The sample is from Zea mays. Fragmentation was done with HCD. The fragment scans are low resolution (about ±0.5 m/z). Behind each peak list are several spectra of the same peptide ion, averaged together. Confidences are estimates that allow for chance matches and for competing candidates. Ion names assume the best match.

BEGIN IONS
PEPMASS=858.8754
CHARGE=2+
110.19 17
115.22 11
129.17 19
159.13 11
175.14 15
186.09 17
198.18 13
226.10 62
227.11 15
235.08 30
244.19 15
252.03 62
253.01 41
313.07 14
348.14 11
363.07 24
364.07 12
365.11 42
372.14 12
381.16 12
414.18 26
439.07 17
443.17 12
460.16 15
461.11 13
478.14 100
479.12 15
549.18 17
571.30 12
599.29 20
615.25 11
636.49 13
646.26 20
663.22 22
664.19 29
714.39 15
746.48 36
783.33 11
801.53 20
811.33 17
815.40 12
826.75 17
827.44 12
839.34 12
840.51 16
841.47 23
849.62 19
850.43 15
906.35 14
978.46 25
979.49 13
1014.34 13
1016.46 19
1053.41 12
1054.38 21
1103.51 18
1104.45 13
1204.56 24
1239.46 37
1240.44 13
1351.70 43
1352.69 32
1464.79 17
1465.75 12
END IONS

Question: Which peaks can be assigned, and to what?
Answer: W immonium (159.13) | a2 (198.18) | b2 (226.10) | y2-H2O (235.08) | b3 (363.07) | y3 (381.16) | b4-H2O or y4-H2O (460.16) | y4 or b4 (478.14) | b5 (549.18) | y6-NH3 or b6-H2O (646.26) | y6 (663.22) | b6 (664.19) | y13 2+ (746.48) | b7 (811.33) | y8 (906.35) | y9 (1053.41) | b9 (1054.38) | y11 (1239.46) | y11 13C (1240.44)

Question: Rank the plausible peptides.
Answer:
1. PQHDADFGWGKPQSM(ox), 0.99

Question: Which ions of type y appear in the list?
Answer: y3, y6, y8, y9, y11 and y13.

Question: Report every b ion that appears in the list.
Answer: b2, b3, b5, b6, b7 and b9.

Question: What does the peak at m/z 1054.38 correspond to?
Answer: m/z 1054.38 = b9; the first 9 residues (PQHDADFGW), charge 1+.